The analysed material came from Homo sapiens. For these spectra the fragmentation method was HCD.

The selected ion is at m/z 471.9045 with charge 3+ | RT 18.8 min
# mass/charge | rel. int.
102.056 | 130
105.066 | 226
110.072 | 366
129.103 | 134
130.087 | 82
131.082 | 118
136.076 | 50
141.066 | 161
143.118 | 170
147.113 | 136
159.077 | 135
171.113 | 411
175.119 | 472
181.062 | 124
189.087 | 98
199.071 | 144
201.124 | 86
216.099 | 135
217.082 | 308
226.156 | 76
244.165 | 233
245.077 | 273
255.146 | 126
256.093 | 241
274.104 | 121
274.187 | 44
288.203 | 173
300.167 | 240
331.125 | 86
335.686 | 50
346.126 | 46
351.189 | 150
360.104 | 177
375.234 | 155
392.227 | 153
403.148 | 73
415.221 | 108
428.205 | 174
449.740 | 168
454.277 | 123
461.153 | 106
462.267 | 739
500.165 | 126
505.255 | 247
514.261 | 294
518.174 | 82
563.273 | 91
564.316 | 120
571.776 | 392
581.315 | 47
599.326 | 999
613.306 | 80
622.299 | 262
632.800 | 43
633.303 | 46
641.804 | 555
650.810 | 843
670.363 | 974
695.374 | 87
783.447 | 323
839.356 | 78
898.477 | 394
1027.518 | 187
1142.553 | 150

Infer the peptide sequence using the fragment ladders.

The neutral mass calculated from the precursor m/z 471.9045 and charge 3+ is 1412.692 Da.

With water plus a proton (19.018) as the starting point, the y ladder from the C-terminus reads:
y1 175.119: +156.101 = R
y2 288.203: +113.084 = L/I
y3 375.234: +87.031 = S
y4 462.267: +87.033 = S
y5 599.326: +137.059 = H
y6 670.363: +71.037 = A
y7 783.447: +113.084 = L/I
y8 898.477: +115.030 = D
y9 1027.518: +129.041 = E
y10 1142.553: +115.035 = D
MH+ minus the last y ion: 271.15 = possibly D + R

The steps fix [gap 271.15]DEDLAHSSLR, where a mass stands for residues that they leave open. L = Leu or Ile.

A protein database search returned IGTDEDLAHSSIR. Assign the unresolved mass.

271.15 Da is IGT, whose residues add up to 271.153.
Calculated mass 1412.690 Da; observed 1412.692 Da.

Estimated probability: 0.99
Peak annotations: 102.056 (immonium E); 110.072 (immonium H); 131.082 (internal GT-28); 141.066 (internal GT-18); 143.118 (a2); 159.077 (internal GT); 171.113 (b2); 175.119 (y1); 189.087 (internal TD-28); 199.071 (internal TD-18); 201.124 (internal SI); 217.082 (internal TD); 244.165 (a3); 245.077 (internal DE); 256.093 (internal GTD-18); 274.104 (internal GTD); 288.203 (y2); 300.167 (y5^2+); 335.686 (y6^2+); 346.126 (internal TDE); 360.104 (internal DED); 375.234 (y3); 392.227 (y7^2+); 403.148 (internal GTDE); 449.740 (y8^2+); 461.153 (internal TDED); 462.267 (y4); 505.255 (y9-18^2+); 514.261 (y9^2+); 571.776 (y10^2+); 581.315 (y5-18); 599.326 (y5); 622.299 (y11^2+); 641.804 (y12-18^2+); 650.810 (y12^2+); 670.363 (y6); 783.447 (y7); 898.477 (y8); 1027.518 (y9); 1142.553 (y10)